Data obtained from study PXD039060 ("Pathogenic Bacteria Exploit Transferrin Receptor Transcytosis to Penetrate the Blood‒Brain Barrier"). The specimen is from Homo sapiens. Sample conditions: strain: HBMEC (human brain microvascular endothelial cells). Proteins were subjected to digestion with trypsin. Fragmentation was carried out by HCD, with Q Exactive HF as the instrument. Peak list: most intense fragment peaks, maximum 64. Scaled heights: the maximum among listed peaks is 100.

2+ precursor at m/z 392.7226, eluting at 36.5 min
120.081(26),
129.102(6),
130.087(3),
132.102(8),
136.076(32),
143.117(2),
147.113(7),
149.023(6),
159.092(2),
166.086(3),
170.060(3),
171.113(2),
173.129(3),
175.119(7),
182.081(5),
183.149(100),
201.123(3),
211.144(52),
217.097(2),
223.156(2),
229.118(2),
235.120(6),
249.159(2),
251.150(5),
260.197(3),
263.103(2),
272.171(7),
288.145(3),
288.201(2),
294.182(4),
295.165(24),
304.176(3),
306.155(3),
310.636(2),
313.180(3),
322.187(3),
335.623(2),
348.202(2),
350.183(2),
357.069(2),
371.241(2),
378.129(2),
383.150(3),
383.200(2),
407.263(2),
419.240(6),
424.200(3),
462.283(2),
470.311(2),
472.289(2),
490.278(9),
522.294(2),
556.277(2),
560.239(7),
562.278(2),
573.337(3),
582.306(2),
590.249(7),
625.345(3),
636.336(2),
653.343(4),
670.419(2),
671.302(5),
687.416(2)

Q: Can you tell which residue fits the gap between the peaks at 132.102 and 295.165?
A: The step is 163.063; tyrosine (Y) has residue mass 163.063 and matches it.

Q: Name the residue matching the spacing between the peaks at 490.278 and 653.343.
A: A residue mass of 163.063, that of tyrosine (Y), matches the observed gap of 163.065.

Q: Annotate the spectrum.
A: 132.102: y1 +L; 295.165: y2 +Y; 306.155: b3 +APH; 419.240: b4 +L; 490.278: b5 +A; 653.343: b6 +Y; 288.145: b3-H2O; 462.283: a5; 625.345: a6; 322.187: int HLA; 348.202: int PHL; 582.306: int PHLAY; 136.076: imm Y

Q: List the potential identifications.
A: APHLAYL
Chance of being right: 85%
Could also be: none in contention

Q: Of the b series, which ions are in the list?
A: b3, b4, b5 and b6.